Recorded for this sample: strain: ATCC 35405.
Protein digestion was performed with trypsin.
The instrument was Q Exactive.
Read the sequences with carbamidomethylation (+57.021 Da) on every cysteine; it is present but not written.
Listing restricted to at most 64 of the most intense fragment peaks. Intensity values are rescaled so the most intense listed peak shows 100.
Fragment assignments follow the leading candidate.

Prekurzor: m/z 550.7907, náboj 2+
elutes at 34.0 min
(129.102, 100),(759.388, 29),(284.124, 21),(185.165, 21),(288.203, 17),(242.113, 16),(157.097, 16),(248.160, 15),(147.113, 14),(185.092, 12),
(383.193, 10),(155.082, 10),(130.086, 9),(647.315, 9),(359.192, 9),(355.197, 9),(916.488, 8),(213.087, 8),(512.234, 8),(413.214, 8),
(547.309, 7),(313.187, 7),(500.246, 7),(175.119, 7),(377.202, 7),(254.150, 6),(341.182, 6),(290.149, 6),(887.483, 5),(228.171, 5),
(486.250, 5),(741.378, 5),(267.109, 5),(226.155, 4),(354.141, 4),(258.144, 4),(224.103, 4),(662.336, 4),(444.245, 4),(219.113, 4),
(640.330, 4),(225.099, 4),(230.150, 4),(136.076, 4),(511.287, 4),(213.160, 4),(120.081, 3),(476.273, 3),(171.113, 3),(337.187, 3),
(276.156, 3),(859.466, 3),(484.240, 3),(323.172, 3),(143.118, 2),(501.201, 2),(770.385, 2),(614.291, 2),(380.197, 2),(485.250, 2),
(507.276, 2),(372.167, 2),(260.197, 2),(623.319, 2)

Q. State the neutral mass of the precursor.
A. With 1.00728 as the proton mass, (m/z − 1.00728) × 2 = 1099.567 Da.

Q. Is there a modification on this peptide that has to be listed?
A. Modifications to report: none.

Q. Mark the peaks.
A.
imm(F): 120.08
y1-H2O: 129.10
y1-NH3: 130.09
y1: 147.11
a2: 157.10
b2: 185.09
b3-H2O: 224.10
b3: 242.11
int(PGV): 254.15
y2-H2O: 258.14
y2: 276.16
a4: 313.19
b4-H2O: 323.17
b4: 341.18
int(SHE): 354.14
int(FSH): 372.17
y3: 413.21
int(IFSH): 485.25
y4: 500.25
y9^2: 507.28
y5: 647.32
y7: 859.47
y8: 916.49

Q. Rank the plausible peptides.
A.
  SPGVIFSHEK (confidence 0.99)

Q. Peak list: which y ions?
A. y1, y2, y3, y4, y5, y7, y8 and y9.

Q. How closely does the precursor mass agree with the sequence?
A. With a calculated m/z of 550.7904, the error comes to +0.6 ppm.

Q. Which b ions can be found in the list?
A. b2, b3 and b4.